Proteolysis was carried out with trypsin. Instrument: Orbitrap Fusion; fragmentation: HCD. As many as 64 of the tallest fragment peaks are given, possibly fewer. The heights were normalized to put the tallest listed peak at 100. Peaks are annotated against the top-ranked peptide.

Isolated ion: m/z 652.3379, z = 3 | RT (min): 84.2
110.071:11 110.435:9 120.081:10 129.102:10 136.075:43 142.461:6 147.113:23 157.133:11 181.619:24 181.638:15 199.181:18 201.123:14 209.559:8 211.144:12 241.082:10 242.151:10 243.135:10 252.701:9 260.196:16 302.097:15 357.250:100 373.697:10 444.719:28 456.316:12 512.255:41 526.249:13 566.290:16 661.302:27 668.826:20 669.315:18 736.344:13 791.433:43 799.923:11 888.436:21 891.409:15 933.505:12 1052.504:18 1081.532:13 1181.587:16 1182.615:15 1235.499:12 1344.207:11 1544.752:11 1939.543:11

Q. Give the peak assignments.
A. 147.113 y1 | 260.196 y2 | 357.250 y3 | 456.316 y4 | 791.433 y7 | 661.302 b6 | 888.436 b9 | 444.719 b9++ | 526.249 b10++ | 668.826 b13++ | 129.102 y1-H2O | 211.144 PL internal | 110.071 Imm-H | 136.075 Imm-Y

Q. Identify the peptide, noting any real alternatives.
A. SALHDHLGGYLGDYVPLK
Confidence: 99%
Lower-ranked matches: none

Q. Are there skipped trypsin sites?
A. None present.

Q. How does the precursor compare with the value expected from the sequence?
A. Error -1.5 ppm vs. calculated m/z 652.3389.

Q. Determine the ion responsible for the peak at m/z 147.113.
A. You are looking at y1 at m/z 147.113, which corresponds to the last residue (K), charge 1+.